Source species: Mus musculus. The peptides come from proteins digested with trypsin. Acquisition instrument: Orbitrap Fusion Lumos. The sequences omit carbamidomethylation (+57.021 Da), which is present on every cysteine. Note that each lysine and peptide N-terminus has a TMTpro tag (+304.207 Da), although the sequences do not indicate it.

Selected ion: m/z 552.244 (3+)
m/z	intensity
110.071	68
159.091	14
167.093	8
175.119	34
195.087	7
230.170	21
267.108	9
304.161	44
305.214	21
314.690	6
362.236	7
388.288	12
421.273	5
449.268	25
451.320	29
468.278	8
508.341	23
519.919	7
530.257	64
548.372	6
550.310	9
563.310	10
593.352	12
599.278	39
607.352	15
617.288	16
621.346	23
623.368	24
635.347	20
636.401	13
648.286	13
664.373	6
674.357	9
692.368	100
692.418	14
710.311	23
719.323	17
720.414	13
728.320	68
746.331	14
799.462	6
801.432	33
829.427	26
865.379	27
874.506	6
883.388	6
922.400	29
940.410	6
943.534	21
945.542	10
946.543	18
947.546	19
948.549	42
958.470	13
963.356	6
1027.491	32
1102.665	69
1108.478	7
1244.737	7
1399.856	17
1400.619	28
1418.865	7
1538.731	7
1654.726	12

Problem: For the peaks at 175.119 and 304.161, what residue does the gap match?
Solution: They sit 129.042 apart, and that matches glutamate (E) (residue mass 129.043).

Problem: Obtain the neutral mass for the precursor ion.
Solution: 1653.710 Da, found by subtracting 1.00728 from the m/z and multiplying the difference by 3.

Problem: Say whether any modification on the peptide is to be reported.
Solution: Yes. On the peptide: phosphorylation on S7.

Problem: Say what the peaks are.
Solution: 175.119 y1; 304.161 y2; 530.257 y4; 963.356 y7; 362.236 b1; 449.268 b2; 635.347 b3; 692.368 b4; 829.427 b5; 958.470 b6; 599.278 y5-H3PO4; 728.320 y6-H3PO4; 865.379 y7-H3PO4; 922.400 y8-H3PO4; 1108.478 y9-H3PO4; 674.357 b4-H2O; 1027.491 b7-H3PO4; 421.273 a2; 607.352 a3; 664.373 a4; 801.432 a5; 1654.726 parent; 167.093 internal-GH-CO; 195.087 internal-GH; 267.108 internal-HE; 110.071 immonium H; 159.091 immonium W; 305.214 tag ion

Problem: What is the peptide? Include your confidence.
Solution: GSWGHES[Phospho]PEER
Match probability: 0.99

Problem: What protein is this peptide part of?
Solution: G patch domain-containing protein 8 (Gpatch8, A2A6A1), residues 1012 to 1022.

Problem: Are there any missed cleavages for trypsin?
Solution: No site was missed.